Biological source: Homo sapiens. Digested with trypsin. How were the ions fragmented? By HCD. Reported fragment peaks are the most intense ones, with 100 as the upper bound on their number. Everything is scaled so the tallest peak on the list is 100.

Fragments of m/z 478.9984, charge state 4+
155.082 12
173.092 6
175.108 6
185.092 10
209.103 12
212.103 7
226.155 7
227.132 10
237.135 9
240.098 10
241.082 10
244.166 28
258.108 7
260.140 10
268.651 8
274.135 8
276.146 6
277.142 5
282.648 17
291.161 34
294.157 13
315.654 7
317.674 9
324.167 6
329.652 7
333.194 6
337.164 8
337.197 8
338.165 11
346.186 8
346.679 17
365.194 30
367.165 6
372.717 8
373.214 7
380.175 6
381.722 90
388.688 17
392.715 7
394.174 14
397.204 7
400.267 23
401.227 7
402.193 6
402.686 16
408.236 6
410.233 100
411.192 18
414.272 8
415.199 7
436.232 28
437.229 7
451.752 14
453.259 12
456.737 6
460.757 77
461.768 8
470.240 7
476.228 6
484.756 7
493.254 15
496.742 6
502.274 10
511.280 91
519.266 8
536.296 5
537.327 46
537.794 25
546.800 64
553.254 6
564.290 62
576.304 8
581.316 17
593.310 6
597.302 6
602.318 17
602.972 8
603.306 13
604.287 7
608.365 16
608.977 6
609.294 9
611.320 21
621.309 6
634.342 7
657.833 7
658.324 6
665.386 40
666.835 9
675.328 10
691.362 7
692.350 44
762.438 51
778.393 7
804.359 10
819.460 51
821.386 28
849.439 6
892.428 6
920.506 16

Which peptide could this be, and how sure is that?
{"AGVHAQQEATTGPGAHRPK": 0.99}

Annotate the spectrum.
155.082,internal GP
173.092,internal AT
209.103,internal HA
212.103,internal GPG
226.155,y_2-H2O
237.135,internal VH
240.098,internal QE-H2O
244.166,y_2
258.108,internal QE
274.135,b_6-NH3²⁺
282.648,b_6²⁺
294.157,internal GVH
333.194,y_6²⁺
337.164,internal HAQ
337.197,a_4
338.165,b_7-NH3²⁺
346.679,b_7²⁺
365.194,b_4
381.722,y_7²⁺
400.267,y_3
402.193,b_8-H2O²⁺
402.686,b_8-NH3²⁺
408.236,a_5
410.233,y_8²⁺
436.232,b_5
451.752,y_9-H2O²⁺
460.757,y_9²⁺
493.254,y_14³⁺
502.274,y_10-H2O²⁺
511.280,y_10²⁺
536.296,a_6
537.327,y_4
537.794,y_11-H2O²⁺
546.800,y_11²⁺
564.290,b_6
602.318,y_12-H2O²⁺
608.365,y_5
611.320,y_12²⁺
665.386,y_6
666.835,y_13-NH3²⁺
675.328,b_7-NH3
692.350,b_7
762.438,y_7
804.359,b_8-NH3
819.460,y_8
821.386,b_8
892.428,b_9
920.506,y_9